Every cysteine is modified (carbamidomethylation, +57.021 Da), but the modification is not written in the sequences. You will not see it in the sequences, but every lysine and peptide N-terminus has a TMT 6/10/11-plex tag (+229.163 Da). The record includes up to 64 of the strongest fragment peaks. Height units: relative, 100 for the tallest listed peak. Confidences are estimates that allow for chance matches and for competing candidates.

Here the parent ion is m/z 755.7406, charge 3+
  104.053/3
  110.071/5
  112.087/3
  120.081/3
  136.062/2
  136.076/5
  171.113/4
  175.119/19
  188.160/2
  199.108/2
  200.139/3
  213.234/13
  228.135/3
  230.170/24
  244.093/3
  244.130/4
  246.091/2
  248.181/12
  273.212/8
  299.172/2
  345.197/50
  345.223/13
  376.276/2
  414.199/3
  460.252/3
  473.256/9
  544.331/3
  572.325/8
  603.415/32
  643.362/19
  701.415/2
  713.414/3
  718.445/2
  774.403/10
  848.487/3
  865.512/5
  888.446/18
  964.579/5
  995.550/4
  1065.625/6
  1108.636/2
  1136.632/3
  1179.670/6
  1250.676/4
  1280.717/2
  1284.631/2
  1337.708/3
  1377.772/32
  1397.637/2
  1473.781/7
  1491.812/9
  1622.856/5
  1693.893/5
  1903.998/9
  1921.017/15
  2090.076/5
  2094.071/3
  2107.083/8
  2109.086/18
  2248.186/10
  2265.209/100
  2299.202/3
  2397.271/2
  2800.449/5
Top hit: N[Deamidated]QVAMNPTNTVFDAKR [99%]
Mods: deamidation on N1
Theoretical neutral mass: 2264.1989 Da
Bonds covered: 14 of 15
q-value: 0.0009
Organism: Homo sapiens
Fragment matches:
  104.053/3 (imm. M)
  110.071/5 (?)
  112.087/3 (imm. R-NH3)
  120.081/3 (imm. F)
  136.062/2 (?)
  136.076/5 (?)
  171.113/4 (int. VA)
  175.119/19 (y1)
  188.160/2 (?)
  199.108/2 (int. PT)
  200.139/3 (int. QV-CO)
  213.234/13 (?)
  228.135/3 (int. QV)
  230.170/24 (whole tag)
  244.093/3 (?)
  244.130/4 (?)
  246.091/2 (int. MN)
  248.181/12 (?)
  273.212/8 (?)
  299.172/2 (int. QVA)
  345.197/50 (b1)
  345.223/13 (?)
  376.276/2 (?)
  414.199/3 (int. PTNT)
  460.252/3 (?)
  473.256/9 (b2)
  544.331/3 (a3)
  572.325/8 (b3)
  603.415/32 (y3)
  643.362/19 (b4)
  701.415/2 (y4-NH3)
  713.414/3 (?)
  718.445/2 (y4)
  774.403/10 (b5)
  848.487/3 (y5-NH3)
  865.512/5 (y5)
  888.446/18 (b6)
  964.579/5 (y6)
  995.550/4 (?)
  1065.625/6 (y7)
  1108.636/2 (?)
  1136.632/3 (?)
  1179.670/6 (y8)
  1250.676/4 (?)
  1280.717/2 (y9)
  1284.631/2 (?)
  1337.708/3 (?)
  1377.772/32 (y10)
  1397.637/2 (?)
  1473.781/7 (?)
  1491.812/9 (y11)
  1622.856/5 (y12)
  1693.893/5 (y13)
  1903.998/9 (y15-NH3)
  1921.017/15 (y15)
  2090.076/5 (?)
  2094.071/3 (?)
  2107.083/8 (?)
  2109.086/18 (?)
  2248.186/10 (?)
  2265.209/100 (p)
  2299.202/3 (?)
  2397.271/2 (?)
  2800.449/5 (?)

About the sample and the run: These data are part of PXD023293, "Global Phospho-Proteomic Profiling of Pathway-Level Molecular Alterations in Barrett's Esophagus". Species: Homo sapiens. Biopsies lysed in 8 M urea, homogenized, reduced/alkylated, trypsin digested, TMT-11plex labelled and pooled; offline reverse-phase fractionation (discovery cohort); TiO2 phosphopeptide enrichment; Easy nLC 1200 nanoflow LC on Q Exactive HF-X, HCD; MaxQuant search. Sample conditions: material: esophageal biopsy; multiplexed: Barrett's esophagus, paired adjacent normal and non-Barrett's control biopsies. The sample was digested using trypsin. The measurements were made on Q Exactive HF-X. Multiply charged fragments may be listed at their singly charged m/z, since the data were charge-deconvoluted.